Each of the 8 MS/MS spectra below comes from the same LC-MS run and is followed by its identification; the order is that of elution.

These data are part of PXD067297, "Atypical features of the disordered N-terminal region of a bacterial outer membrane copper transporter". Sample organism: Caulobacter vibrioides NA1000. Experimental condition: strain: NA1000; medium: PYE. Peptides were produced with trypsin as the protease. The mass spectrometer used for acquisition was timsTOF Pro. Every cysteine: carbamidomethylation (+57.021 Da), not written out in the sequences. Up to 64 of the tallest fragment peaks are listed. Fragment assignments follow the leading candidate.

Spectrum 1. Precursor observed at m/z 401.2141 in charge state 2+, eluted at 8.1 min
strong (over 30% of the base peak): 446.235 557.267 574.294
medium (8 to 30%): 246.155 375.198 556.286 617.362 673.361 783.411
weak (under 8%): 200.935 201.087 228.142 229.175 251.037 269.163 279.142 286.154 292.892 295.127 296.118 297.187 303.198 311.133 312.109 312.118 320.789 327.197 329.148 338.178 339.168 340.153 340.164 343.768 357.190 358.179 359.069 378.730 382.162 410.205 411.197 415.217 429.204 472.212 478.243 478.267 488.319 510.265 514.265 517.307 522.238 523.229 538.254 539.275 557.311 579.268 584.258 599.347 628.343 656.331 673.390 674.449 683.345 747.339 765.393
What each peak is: 201.087 is int. AE; 246.155 is y2; 338.178 is b3-H2O; 339.168 is b3-NH3; 357.190 is y3-H2O; 375.198 is y3; 410.205 is b4-NH3; 429.204 is y4-NH3; 446.235 is y4; 556.286 is y5-H2O; 557.267 is y5-NH3; 574.294 is y5; 656.331 is y6-NH3; 673.361 is y6
Proposed peptide: QVQAEAR - near certain
Bonds covered: 5 of 6
Residues the ladder does not order: A6-R7

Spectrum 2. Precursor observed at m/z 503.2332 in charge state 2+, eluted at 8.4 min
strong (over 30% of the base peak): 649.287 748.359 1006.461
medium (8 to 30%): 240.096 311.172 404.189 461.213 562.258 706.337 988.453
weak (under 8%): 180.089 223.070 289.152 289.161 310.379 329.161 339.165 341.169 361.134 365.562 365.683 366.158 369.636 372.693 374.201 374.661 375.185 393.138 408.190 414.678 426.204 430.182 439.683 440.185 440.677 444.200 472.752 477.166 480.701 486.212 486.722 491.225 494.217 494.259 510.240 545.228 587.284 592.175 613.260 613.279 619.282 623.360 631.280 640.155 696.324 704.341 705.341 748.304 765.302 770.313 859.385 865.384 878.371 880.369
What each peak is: 240.096 is b2-H2O; 289.161 is y2; 339.165 is b3-H2O; 361.134 is int. STGD; 365.683 is y7-H2O²⁺; 404.189 is y3; 426.204 is b4-H2O; 461.213 is y4; 545.228 is y5-NH3; 562.258 is y5; 631.280 is y6-H2O; 649.287 is y6; 748.359 is y7; 859.385 is y8-NH3
Proposed peptide: EQVSTGDNR - near certain
Bonds covered: 6 of 8
Residues the ladder does not order: E1-Q2, N8-R9

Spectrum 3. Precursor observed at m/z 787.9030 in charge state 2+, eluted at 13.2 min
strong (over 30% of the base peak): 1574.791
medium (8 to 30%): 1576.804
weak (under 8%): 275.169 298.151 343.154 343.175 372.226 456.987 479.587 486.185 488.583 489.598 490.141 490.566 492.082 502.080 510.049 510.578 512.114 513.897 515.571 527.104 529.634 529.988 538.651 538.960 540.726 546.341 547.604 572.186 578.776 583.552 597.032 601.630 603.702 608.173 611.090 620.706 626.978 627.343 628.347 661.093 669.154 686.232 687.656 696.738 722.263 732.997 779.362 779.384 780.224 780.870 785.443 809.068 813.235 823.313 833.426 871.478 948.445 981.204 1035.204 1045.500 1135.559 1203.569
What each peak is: 275.169 is y2; 343.175 is b3; 372.226 is y3; 627.343 is y6; 779.384 is precursor-NH3²⁺; 833.426 is b8; 948.445 is b9; 1045.500 is b10; 1203.569 is b12; 1574.791 is precursor
Proposed peptide: RGEAPPQPDPSAPQK - very likely
Bonds covered: 6 of 14
Residues the ladder does not order: R1-E3, A4-P8, S11-A12, Q14-K15

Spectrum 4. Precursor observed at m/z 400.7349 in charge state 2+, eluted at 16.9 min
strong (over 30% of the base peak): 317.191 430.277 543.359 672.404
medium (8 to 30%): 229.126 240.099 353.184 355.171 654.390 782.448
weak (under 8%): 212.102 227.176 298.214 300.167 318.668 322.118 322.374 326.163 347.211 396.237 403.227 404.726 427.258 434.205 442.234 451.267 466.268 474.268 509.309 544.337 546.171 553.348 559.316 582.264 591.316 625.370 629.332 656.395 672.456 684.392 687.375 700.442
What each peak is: 227.176 is int. II; 229.126 is y2-NH3; 240.099 is b2-H2O; 298.214 is int. IIA; 300.167 is y3-NH3; 317.191 is y3; 353.184 is b3-H2O; 427.258 is int. EIIA; 430.277 is y4; 466.268 is b4-H2O; 543.359 is y5; 654.390 is y6-H2O; 672.404 is y6
Proposed peptide: QEIIAAR - near certain
Bonds covered: 4 of 6
Residues the ladder does not order: A5-R7

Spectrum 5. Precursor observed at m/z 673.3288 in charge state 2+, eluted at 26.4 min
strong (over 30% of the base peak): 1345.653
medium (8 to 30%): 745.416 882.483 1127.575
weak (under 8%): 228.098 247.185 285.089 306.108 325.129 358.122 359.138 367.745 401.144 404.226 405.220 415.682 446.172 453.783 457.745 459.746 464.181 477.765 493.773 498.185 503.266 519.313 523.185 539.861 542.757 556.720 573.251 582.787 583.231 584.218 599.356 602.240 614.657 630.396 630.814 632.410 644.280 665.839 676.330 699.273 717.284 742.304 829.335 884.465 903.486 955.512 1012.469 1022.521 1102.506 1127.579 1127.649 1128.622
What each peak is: 306.108 is b3; 404.226 is y4; 446.172 is b5-H2O; 464.181 is b5; 583.231 is b6-H2O; 630.396 is y6; 745.416 is y7; 829.335 is b8; 882.483 is y8; 1022.521 is y10-H2O; 1127.579 is y11; 1345.653 is precursor
Proposed peptide: SMSSAHDLLSAAR - near certain
Bonds covered: 7 of 12
Residues the ladder does not order: S1-M2, S4-A5, S10-R13

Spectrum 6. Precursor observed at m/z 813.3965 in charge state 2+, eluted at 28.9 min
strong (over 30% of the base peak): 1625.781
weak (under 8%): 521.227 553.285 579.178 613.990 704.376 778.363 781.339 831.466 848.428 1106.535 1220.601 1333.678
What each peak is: 521.227 is b4; 553.285 is y10²⁺; 704.376 is y6; 778.363 is b6; 848.428 is y8; 1106.535 is b10; 1220.601 is y11; 1333.678 is y12; 1625.781 is precursor
Proposed peptide: YEIDKESGALMVDR - very likely
Bonds covered: 6 of 13
Residues the ladder does not order: Y1-E2, K5-E6, S7-G8, A9-L10, M11-R14

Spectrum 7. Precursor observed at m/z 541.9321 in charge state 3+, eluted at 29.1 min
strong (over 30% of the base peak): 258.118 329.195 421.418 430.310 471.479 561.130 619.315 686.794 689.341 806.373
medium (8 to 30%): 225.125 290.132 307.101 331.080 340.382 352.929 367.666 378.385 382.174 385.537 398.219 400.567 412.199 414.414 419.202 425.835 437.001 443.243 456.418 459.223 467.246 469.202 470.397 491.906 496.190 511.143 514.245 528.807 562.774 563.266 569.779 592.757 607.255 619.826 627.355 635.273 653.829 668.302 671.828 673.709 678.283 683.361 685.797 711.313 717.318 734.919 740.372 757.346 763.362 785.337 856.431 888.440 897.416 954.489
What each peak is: 329.195 is y3; 469.202 is b6-NH3; 563.266 is y5-NH3; 569.779 is y9²⁺; 619.315 is y10²⁺; 740.372 is y13²⁺; 785.337 is b8-H2O
Proposed peptide: SGGGQVWMQINHPGR - very likely
Bonds covered: 4 of 14
Residues the ladder does not order: S1-G2, G3-Q5, W7-H12, P13-R15

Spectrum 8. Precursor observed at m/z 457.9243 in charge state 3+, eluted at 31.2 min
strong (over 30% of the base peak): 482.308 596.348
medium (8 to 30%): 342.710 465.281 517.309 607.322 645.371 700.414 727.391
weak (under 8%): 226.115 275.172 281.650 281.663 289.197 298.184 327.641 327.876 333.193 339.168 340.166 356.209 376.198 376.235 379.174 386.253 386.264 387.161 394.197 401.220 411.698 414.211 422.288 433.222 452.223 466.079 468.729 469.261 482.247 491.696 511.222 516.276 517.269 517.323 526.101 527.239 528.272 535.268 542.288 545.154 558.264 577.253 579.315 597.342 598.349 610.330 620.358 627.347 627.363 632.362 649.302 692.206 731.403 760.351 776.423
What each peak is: 333.193 is int. KGF; 465.281 is y4-NH3; 482.308 is y4; 517.309 is b5; 579.315 is y5-NH3; 596.348 is y5; 627.363 is b6-H2O; 645.371 is b6; 727.391 is y6; 776.423 is b7
Proposed peptide: LKGFAQMNPPIR - very likely
Bonds covered: 4 of 11
Residues the ladder does not order: L1-A5, P9-R12